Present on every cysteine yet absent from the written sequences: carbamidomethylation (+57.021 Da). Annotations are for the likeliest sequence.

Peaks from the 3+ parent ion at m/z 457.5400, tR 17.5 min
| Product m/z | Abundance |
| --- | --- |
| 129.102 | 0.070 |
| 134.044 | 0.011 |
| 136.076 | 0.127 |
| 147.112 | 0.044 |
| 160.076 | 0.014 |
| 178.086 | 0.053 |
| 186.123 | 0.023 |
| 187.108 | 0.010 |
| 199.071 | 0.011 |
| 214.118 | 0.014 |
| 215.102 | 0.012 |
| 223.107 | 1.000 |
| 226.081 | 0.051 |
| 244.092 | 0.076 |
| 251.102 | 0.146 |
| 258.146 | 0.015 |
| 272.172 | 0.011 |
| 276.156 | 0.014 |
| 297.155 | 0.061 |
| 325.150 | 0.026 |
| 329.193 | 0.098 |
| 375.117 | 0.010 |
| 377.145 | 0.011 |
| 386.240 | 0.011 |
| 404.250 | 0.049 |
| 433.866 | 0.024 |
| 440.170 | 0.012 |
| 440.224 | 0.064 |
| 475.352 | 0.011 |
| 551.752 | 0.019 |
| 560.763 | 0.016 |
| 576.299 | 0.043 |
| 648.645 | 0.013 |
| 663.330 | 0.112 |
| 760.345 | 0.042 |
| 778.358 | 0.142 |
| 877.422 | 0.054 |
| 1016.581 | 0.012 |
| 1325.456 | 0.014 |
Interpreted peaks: y1 (147.112), y2 (276.156), y3 (404.250), y5 (576.299), y6 (663.330), y7 (778.358), y8 (877.422), y10++ (560.763), b2 (251.102), y1-H2O (129.102), y2-H2O (258.146), y3-H2O (386.240), y7-H2O (760.345), y10-H2O++ (551.752), a2 (223.107), internal-NV-CO (186.123), internal-VD-CO (187.108), internal-NV (214.118), internal-VD (215.102), internal-EN-H2O (226.081), internal-EN (244.092), internal-DSGD (375.117), imm Y (136.076)
Match: SYENVDSGDKEK
Certainty: very strong
Not ruled out: none found
Modified residues: none; Chemical formula: C56H87N15O25; Intensity explained: 82%; Bonds covered: 8 of 11; Protein: Serine/threonine-protein kinase LATS1 (LATS1, O95835); Order taken from the database: S1-Y2, E3-N4, G8-D9

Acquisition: The sample was taken from Homo sapiens. Peptides were produced with trypsin as the protease. Fragmentation method: HCD.